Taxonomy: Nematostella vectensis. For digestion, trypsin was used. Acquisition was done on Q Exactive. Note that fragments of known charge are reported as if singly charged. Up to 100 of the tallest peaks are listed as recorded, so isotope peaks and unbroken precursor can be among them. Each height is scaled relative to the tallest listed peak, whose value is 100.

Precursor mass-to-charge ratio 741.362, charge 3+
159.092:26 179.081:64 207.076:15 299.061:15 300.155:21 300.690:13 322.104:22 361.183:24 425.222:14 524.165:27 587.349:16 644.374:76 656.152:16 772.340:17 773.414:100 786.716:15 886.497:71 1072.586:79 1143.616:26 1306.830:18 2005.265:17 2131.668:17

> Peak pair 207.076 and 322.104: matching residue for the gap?
The gap comes to 115.028. The residue that fits is aspartate (D), residue mass 115.027.

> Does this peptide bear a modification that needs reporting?
Yes. Present: carbamylation on the N-terminus.

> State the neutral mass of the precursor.
Neutral mass = 3 × (m/z − 1.00728) = 2221.064 Da.

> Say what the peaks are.
y3 +GER = 361.183, y5 +IL = 587.349, y6 +G = 644.374, y7 +E = 773.414, y8 +I = 886.497, y9 +W = 1072.586, y10 +A = 1143.616, b1 +(carb)-Y = 207.076, b2 +D = 322.104, b4 +SD = 524.165, a1 = 179.081, internal DLA = 300.155, imm W = 159.092

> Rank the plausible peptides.
(carb)-YDSDLAAQATAWIEGILGER
ID confidence: 0.85

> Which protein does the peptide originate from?
Transgelin (NEMVEDRAFT_v1g161196, A7RPC0), residues 22 to 41.

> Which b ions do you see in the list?
b1, b2 and b4.